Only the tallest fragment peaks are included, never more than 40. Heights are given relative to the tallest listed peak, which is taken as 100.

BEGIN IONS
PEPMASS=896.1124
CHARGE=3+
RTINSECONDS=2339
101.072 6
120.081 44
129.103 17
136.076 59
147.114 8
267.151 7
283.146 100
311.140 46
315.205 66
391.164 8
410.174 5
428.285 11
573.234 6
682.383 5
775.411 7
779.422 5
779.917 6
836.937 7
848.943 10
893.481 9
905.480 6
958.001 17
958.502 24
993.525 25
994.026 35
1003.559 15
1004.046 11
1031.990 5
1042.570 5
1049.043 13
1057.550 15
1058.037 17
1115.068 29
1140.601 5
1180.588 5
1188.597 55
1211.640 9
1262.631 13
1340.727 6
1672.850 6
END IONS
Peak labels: 147.11 y1, 315.21 y3, 428.29 y4, 1140.60 y9, 1211.64 y10, 779.42 y13++, 1672.85 y14, 836.94 y14++, 893.48 y15++, 958.00 y16++, 993.53 y17++, 1057.55 y18++, 1115.07 y19++, 1188.60 y20++, 311.14 b2, 573.23 b4, 129.10 y1-H2O, 1049.04 y18-NH3++, 283.15 a2, 391.16 internal FDQ, 410.17 internal FFD, 101.07 immonium Q, 120.08 immonium F, 136.08 immonium Y, 779.92 y13++ isotope, 958.50 y16++ isotope, 994.03 y17++ isotope
Best candidate: YFFDQAELDAFKAEKEYYLPAK
Conf.: confident
PTMs: none; Chemical formula: C129H180N26O37; Precursor error: +5.6 ppm; Backbone bonds with an ion: 13 of 21; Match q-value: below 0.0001; Precursor neutral mass: 2685.315 Da; Stretches of unproven order: Y1-F2, A10-K12, E14-Y18, P20-A21

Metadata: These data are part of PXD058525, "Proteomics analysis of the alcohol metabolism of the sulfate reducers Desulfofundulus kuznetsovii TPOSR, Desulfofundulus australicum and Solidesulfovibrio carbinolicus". Experimental condition: material: cells; genotype: wild type; treatment: electron donor: methanol; dose: 20 mM; medium: sulfate basal medium with cobalt and vitamin B12; time: mid-exponential phase. Protease used: trypsin. Instrument: Orbitrap Exploris 480, HCD.